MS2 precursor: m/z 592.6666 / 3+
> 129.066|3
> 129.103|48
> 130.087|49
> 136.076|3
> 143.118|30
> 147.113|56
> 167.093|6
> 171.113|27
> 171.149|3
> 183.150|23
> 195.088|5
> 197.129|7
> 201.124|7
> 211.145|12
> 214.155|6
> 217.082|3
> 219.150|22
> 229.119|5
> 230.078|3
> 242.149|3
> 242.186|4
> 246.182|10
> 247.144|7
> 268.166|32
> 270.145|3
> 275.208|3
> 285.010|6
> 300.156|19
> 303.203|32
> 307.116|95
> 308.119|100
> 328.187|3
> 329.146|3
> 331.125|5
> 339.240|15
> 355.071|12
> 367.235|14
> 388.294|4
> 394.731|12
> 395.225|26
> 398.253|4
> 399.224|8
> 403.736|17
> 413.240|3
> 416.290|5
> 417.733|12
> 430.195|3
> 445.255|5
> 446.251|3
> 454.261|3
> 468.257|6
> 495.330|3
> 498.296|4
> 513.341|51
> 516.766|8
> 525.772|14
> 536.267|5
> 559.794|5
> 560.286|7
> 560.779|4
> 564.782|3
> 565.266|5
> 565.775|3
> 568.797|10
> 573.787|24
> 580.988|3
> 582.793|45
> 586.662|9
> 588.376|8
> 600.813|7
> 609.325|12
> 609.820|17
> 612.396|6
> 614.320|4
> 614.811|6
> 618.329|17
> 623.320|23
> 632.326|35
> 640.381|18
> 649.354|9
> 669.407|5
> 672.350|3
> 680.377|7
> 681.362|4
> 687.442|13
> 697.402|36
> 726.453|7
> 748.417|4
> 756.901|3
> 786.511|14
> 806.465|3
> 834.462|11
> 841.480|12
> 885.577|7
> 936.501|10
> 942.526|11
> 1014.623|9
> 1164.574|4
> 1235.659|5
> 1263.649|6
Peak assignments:
  147.113 y1 +K
  246.182 y2 +V
  303.203 y3 +G
  416.290 y4 +I
  513.341 y5 +P
  726.453 y7 +NV
  841.480 y8 +D
  942.526 y9 +T
  242.149 b2 +QI
  398.253 b3 +R
  640.381 b5 +IE
  697.402 b6 +G
  834.462 b7 +H
  417.733 b7^2+
  468.257 b8^2+ +T
  525.772 b9^2+ +D
  1164.574 b10 +N
  582.793 b10^2+
  1263.649 b11 +V
  632.326 b11^2+
  129.103 y1-H2O
  130.087 y1-NH3
  681.362 y13-NH3^2+
  680.377 b6-NH3
  516.766 b9-H2O^2+
  573.787 b10-H2O^2+
  623.320 b11-H2O^2+
  756.901 b14-H2O^2+
  214.155 a2
  669.407 a6
  806.465 a7
  1235.659 a11
  586.662 parent-H2O^3+
  167.093 int GH-CO
  183.150 int PI-CO
  195.088 int GH
  197.129 int VP
  211.145 int PI
  217.082 int TD
  230.078 int DN
  268.166 int PIG
  329.146 int DNV
  331.125 int TDN
  367.235 int VPIG
  430.195 int TDNV
Ranking:
- QIRIEGHTDNVPIGVK: 99%
Formula: C77H130N24O24; Calculated mass: 1774.9690 Da; Bond coverage: 13 of 15; Protein match: OmpA-like domain-containing protein (NITMOv2_2507, A0A0K2GD97); Position in protein: 421-436; Species: Nitrospira moscoviensis; Residues the ladder does not order: Q1-I2, I4-E5
Likely co-fragmented peptide: AVEVVVAELKK, charge 2, m/z 592.87; its peaks: b2 171.113, y2 275.208, b3 300.156, y3 388.294, b4 399.224, b5 498.296, y5 588.376, y6 687.442, y7 786.511, y8 885.577, y9 1014.623

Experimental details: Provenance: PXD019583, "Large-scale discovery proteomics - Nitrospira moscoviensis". The biological source of the sample is Nitrospira moscoviensis. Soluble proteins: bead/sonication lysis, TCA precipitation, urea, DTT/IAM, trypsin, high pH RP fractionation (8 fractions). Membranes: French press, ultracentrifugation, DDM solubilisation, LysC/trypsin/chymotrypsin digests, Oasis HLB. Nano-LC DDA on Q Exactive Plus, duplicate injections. Proteins were digested with trypsin.